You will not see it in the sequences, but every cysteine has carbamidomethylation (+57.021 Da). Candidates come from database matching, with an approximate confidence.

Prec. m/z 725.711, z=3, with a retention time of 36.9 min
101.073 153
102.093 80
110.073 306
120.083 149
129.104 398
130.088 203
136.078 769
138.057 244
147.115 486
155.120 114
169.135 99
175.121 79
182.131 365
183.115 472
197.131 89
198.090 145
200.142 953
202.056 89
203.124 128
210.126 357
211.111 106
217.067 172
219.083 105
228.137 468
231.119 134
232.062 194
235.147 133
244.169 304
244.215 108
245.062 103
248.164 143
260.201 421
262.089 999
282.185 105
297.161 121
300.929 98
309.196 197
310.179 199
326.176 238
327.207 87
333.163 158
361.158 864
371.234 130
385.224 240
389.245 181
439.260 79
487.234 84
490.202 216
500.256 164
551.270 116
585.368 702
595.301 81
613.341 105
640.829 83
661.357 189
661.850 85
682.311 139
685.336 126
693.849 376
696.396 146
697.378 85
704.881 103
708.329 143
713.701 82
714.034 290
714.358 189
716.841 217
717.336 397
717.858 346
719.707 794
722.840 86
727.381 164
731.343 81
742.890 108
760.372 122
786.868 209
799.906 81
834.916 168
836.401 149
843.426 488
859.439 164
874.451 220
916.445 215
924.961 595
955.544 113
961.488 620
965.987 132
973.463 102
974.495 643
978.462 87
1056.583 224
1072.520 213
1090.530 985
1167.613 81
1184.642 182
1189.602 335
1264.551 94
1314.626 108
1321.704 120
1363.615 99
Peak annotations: y1 +K = 147.115 | y2 +L = 260.201 | y3 +E = 389.245 | y5 +PV = 585.368 | y9 = 1056.583 | y10 +Q = 1184.642 | y11 +H = 1321.704 | y11++ = 661.357 | y12++ +Y = 742.890 | y13++ +N = 799.906 | y14++ +S = 843.426 | y15++ +Y = 924.961 | y16++ +V = 974.495 | b2 +QV = 228.137 | b3 +V = 327.207 | y1-H2O = 129.104 | y1-NH3 = 130.088 | y3-H2O = 371.234 | y6-NH3 = 696.396 | y10-NH3 = 1167.613 | y14-NH3++ = 834.916 | y15-NH3++ = 916.445 | y16-NH3++ = 965.987 | b2-H2O = 210.126 | b2-NH3 = 211.111 | b3-H2O = 309.196 | b3-NH3 = 310.179 | b7-H2O = 836.401 | b8-H2O = 973.463 | b8-H2O++ = 487.234 | b9-H2O++ = 551.270 | b12-H2O++ = 722.840 | b13-H2O++ = 786.868 | a1 = 101.073 | a2 = 200.142 | precursor-H2O+++ = 719.707 | int. PV-CO = 169.135 | int. PV = 197.131 | int. PVE = 326.176 | int. PVEL = 439.260 | Imm-H = 110.073 | Imm-Y = 136.078
Putative peptide: QVVYSNYHQTNQQPVELK (prob. 99%)
PTMs: none; Molecular formula: C96H147N27O31; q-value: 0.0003; Protein match: DnaD domain protein (RAK27_15720, A0AAW9JZM0); Residues: 264-281; Organism: Carnobacterium maltaromaticum
Likely co-fragmented peptide: M[+15.9949]NVESFNLDHTK (2+, m/z 725.84): y2 = 248.164 | b2 = 262.089 | b3 = 361.158 | y3 = 385.224 | b4 = 490.202 | y4 = 500.256 | y5 = 613.341 | y6 = 727.381 | y7 = 874.451 | y8 = 961.488 | y9 = 1090.530 | y10 = 1189.602

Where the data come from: Conditions of this sample: material: bacterial cells; medium: meat simulation medium; time: exponential growth phase. Digestion of the proteins employed trypsin. Acquisition details: instrument Q Exactive HF-X, fragmentation HCD.